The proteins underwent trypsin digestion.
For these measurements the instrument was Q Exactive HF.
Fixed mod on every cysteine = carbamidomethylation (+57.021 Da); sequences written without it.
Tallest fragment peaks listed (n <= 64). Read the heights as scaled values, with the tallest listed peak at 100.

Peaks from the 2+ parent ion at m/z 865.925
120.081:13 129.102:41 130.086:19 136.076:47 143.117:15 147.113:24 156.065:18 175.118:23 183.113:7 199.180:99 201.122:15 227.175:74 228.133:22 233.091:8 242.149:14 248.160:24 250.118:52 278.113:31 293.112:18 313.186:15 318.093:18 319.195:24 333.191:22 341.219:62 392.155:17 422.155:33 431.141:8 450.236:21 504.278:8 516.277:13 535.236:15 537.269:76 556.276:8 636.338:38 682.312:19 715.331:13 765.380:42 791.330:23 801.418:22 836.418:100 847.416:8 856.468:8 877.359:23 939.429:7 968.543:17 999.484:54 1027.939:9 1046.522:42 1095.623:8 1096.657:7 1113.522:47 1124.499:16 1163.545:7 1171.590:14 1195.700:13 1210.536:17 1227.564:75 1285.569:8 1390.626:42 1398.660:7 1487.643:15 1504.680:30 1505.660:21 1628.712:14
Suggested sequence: LLNYNNYAEVSMATK
How sure: 0.99
Elemental formula: C76H119N19O25S
Theoretical neutral mass: 1729.8345 Da
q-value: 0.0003
Measured neutral mass: 1729.835 Da
Residues whose order the peaks leave open: none
Marked peaks: 836.418 y8, 199.180 a2, 537.269 y5, 1227.564 y11, 227.175 b2, 341.219 b3, 999.484 y9, 250.118 int(NY-CO), 1113.522 y10, 136.076 immonium Y, 765.380 y7, 1390.626 y12, 129.102 y1-H2O, 636.338 y6, 278.113 int(NY), 1504.680 y13, 248.160 y2, 319.195 y3, 147.113 y1, 228.133 int(LN), 450.236 y4, 130.086 y1-NH3, 1210.536 y11-NH3, 392.155 int(NYN), 1487.643 y13-NH3, 504.278 b4